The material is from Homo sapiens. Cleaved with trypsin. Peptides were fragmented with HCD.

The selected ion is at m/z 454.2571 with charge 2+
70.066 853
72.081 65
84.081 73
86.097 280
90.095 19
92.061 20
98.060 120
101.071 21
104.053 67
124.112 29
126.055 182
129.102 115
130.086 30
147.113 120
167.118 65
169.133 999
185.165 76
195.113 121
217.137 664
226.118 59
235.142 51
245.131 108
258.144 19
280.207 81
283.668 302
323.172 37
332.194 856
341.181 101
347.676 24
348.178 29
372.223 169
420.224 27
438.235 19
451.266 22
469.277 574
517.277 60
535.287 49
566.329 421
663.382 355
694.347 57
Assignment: LMPPPPQK
Posterior probability: 99%
Modified residues: none
Molecular formula: C42H70N10O10S
Calculated mass: 906.4997 Da
Precursor error: -0.1 ppm
Share of listed intensity explained: 75%
Observed mass: 906.500 Da
Residues the ladder does not order: L1-M2, P6-Q7
Fragment annotation: 70.066: Imm-P, 84.081: Imm-K-17, 86.097: Imm-L/I, 101.071: Imm-Q, 104.053: Imm-M, 129.102: y1-18, 130.086: y1-17, 147.113: y1, 167.118: int(PP-28), 195.113: int(PP), 217.137: a2, 226.118: int(PQ), 235.142: y4(2+), 245.131: b2, 258.144: y2-17, 283.668: y5(2+), 323.172: int(PPQ), 332.194: y6(2+), 372.223: y3, 420.224: int(PPPQ), 451.266: y4-18, 469.277: y4, 517.277: int(PPPPQ), 566.329: y5, 663.382: y6